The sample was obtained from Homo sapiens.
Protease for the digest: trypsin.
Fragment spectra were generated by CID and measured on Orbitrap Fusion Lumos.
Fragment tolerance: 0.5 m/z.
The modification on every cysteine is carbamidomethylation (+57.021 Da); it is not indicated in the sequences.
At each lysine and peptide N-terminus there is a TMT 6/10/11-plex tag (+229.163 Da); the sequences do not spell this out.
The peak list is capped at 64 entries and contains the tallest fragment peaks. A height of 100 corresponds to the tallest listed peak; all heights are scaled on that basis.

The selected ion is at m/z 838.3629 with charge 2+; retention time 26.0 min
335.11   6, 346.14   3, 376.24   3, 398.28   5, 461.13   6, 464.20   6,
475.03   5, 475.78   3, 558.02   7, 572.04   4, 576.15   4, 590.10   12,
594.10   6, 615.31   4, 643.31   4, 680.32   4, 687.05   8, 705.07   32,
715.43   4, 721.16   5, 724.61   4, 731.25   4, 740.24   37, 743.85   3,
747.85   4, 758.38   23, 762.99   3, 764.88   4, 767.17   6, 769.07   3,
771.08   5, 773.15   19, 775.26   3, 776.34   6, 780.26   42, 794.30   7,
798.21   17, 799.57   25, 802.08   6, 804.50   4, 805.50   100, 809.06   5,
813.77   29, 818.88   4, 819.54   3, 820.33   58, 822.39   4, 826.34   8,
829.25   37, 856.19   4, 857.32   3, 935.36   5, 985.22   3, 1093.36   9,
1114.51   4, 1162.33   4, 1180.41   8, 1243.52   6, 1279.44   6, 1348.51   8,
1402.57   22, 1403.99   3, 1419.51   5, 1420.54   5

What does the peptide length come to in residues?
A total of 12 residues.

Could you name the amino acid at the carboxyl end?
Arginine, symbol R.

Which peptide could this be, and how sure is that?
S[+79.9663]VSGTDVQEECR (prob. 0.95)

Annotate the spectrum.
335.11 y_2 +CR, 464.20 y_3 +E, 721.16 y_5 +QE, 820.33 y_6 +V, 935.36 y_7 +D, 1093.36 y_9 +GT, 1180.41 y_10 +S, 1279.44 y_11 +V, 856.19 b_6, 576.15 y_4-NH3, 1162.33 y_10-H2O, 398.28 b_2-H3PO4, 643.31 b_5-H3PO4, 758.38 b_6-H3PO4, 1114.51 b_9-H3PO4, 1243.52 b_10-H3PO4, 829.25 parent-H2O++

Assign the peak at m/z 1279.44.
The m/z 1279.44 peak is y_11, meaning the last 11 residues (VSGTDVQEECR), charge 1+.

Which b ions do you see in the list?
b6.

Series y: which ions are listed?
y2, y3, y5, y6, y7, y9, y10 and y11.

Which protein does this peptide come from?
Nuclear autoantigenic sperm protein (NASP, P49321), residues 244 to 255.